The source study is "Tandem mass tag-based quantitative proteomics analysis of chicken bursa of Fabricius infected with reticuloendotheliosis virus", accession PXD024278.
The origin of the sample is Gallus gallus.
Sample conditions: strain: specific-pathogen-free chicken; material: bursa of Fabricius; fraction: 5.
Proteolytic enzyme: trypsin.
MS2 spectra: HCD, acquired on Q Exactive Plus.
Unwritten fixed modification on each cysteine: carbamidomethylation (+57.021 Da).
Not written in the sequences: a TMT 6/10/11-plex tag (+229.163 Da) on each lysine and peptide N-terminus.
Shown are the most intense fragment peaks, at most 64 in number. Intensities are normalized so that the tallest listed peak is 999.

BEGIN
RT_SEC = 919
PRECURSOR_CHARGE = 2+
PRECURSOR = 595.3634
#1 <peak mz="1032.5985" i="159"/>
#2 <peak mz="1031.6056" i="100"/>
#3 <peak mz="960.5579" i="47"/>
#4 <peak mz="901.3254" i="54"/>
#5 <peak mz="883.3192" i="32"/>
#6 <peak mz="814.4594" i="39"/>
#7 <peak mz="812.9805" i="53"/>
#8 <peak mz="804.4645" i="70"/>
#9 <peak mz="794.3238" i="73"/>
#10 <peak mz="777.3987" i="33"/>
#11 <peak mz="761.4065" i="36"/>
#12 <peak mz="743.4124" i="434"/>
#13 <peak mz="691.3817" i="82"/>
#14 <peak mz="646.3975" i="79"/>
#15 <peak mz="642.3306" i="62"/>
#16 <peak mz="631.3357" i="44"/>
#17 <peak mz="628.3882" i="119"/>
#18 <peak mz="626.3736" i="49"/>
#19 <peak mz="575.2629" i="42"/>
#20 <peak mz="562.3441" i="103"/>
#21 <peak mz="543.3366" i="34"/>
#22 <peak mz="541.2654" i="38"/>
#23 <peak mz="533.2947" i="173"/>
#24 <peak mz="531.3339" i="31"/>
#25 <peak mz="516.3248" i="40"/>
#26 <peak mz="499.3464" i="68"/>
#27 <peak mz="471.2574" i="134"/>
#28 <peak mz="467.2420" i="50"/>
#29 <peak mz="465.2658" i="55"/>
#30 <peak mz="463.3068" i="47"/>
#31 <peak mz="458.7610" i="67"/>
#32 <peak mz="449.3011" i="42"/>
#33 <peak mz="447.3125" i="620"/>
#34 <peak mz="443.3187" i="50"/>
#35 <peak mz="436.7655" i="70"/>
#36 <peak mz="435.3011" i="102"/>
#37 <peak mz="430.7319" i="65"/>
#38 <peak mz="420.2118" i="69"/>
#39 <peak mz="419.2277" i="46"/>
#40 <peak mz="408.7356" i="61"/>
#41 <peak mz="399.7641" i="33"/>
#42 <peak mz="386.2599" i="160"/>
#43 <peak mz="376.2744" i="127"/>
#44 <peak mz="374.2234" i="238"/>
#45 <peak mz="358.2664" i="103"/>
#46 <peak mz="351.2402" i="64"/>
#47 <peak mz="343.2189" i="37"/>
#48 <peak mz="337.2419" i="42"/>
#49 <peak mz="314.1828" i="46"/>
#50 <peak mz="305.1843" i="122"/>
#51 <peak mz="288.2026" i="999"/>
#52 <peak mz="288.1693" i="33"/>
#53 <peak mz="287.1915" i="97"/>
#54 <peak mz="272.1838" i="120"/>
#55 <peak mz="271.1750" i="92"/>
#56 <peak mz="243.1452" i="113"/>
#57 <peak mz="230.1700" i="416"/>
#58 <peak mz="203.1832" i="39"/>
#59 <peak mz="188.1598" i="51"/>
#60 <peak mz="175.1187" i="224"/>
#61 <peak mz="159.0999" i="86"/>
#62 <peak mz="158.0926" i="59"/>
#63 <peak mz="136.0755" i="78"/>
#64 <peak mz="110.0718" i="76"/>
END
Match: GVIEN(deam)AK
Confidence: 0.99
Elemental formula: C47[13C]8H94N10[15N]2O16 | Mass error: +0.2 ppm | Share of listed intensity explained: 35% | Backbone bonds with an ion: 6 of 6 | Precursor neutral mass: 1188.712 Da | Order not shown by the fragments: none
Peak labels: 230.1700 [intact tag], 287.1915 [b1], 358.2664 [a2], 376.2744 [y1], 386.2599 [b2], 447.3125 [y2], 499.3464 [b3], 562.3441 [y3], 628.3882 [b4], 691.3817 [y4], 743.4124 [b5], 804.4645 [y5], 814.4594 [b6]